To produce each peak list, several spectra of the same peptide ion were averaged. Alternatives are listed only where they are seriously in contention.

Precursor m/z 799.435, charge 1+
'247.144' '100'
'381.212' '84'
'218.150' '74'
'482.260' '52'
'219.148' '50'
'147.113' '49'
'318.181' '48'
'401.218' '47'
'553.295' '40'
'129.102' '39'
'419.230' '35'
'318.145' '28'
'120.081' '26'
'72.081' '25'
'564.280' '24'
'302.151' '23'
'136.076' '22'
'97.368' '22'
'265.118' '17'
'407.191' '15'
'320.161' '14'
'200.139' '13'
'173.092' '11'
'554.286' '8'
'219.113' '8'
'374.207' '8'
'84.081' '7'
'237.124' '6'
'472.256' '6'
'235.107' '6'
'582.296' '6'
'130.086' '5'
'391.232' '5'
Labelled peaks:
| m/z | ion |
|---|---|
| 147.113 | y1+ |
| 218.150 | y2+ |
| 381.212 | y3+ |
| 482.260 | y4+ |
| 553.295 | y5+ |
| 247.144 | b2+ |
| 318.181 | b3+ |
| 419.230 | b4+ |
| 582.296 | b5+ |
| 129.102 | y1-H2O+ |
| 200.139 | y2-H2O+ |
| 401.218 | b4-H2O+ |
| 564.280 | b5-H2O+ |
| 219.148 | a2+ |
| 391.232 | a4+ |
| 173.092 | internal-AT |
| 219.113 | internal-FA |
| 235.107 | internal-YA |
| 237.124 | internal-TY-CO |
| 265.118 | internal-TY |
| 302.151 | internal-FAT-H2O |
| 320.161 | internal-FAT |
| 407.191 | internal-ATYA |
| 72.081 | imm(V) |
| 84.081 | imm(K-NH3) |
| 120.081 | imm(F) |
| 136.076 | imm(Y) |
Suggested sequence: VFATYAK (confidence 0.99)
Modifications: none
Chemical formula: C39H58N8O10
Calculated monoisotopic mass: 798.4276 Da
Intensity explained: 92%
Cleavages seen: 5 of 6
Protein match: Maltoporin (lamB, P02943)
Residues: 390-396
Protein's organism: Escherichia coli
Order not shown by the fragments: V1-F2

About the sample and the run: Sample: Escherichia coli. Tandem mass spectra were obtained by HCD.